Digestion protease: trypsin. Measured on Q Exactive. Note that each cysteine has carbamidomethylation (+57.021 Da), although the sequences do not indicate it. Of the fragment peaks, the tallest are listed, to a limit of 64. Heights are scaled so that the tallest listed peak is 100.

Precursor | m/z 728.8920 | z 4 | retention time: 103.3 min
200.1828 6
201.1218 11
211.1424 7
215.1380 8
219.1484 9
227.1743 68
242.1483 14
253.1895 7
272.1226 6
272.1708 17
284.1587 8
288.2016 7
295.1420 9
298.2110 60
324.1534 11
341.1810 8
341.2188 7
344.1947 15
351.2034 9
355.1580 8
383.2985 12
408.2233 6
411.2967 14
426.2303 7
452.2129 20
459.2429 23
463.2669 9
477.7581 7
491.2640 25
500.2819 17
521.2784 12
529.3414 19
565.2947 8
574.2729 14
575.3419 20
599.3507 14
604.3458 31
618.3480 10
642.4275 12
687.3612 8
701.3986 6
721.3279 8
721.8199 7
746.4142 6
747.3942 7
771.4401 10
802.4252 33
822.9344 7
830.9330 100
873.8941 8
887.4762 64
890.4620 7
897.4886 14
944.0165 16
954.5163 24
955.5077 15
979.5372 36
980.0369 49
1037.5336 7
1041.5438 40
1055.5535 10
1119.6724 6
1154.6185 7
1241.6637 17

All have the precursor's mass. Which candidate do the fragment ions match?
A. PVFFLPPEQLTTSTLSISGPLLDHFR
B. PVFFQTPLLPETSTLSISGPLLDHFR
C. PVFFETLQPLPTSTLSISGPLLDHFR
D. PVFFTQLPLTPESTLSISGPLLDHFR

A
Matching the b and y ions to the spectrum gives 15 for A, 12 for B, 12 for C and 12 for D.

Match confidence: 99%
Ion assignments: 324.1534 (int PPE), 344.1947 (b_3), 355.1580 (int PEQ), 408.2233 (int FFL), 452.2129 (int PPEQ), 459.2429 (y_3), 463.2669 (a_4), 477.7581 (y_8 2+), 491.2640 (b_4), 521.2784 (y_9 2+), 565.2947 (int PPEQL), 574.2729 (y_4), 604.3458 (b_5), 687.3612 (y_5), 701.3986 (b_6), 897.4886 (y_7), 954.5163 (y_8), 1037.5336 (b_9-H2O), 1041.5438 (y_9), 1055.5535 (b_9), 1154.6185 (y_10), 1241.6637 (y_11)